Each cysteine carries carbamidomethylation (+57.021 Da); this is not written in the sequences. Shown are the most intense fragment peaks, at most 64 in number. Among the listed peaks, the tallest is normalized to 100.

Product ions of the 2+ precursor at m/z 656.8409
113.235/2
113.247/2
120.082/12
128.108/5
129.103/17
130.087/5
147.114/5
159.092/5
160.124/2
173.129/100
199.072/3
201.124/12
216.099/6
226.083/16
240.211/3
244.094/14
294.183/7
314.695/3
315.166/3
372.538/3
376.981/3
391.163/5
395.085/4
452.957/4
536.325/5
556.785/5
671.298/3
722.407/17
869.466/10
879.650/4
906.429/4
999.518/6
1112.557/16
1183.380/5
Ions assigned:
y1 +K	147.114
y2 +F	294.183
y4 +NK	536.325
y5 +W	722.407
y6 +F	869.466
y8 +NE	1112.557
y8++	556.785
b2 +SI	201.124
b3 +N	315.166
y1-H2O	129.103
y1-NH3	130.087
a2	173.129
internal-NE-CO	216.099
internal-NE-H2O	226.083
internal-NE	244.094
internal-NEF	391.163
immonium F	120.082
immonium W	159.092
Leading candidate: SINEFWNKFK, 0.99
Calculated monoisotopic mass: 1311.6612 Da; Intensity explained: 82%; Bond coverage: 7 of 9; From protein: Kinetochore protein Spc25 (SPC25, Q9HBM1); Protein positions: 12-21; Order not fixed by the main ion series: S1-I2, N7-K8

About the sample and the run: The analysed material came from Homo sapiens. Proteolytic enzyme: trypsin. MS/MS fragmentation: HCD.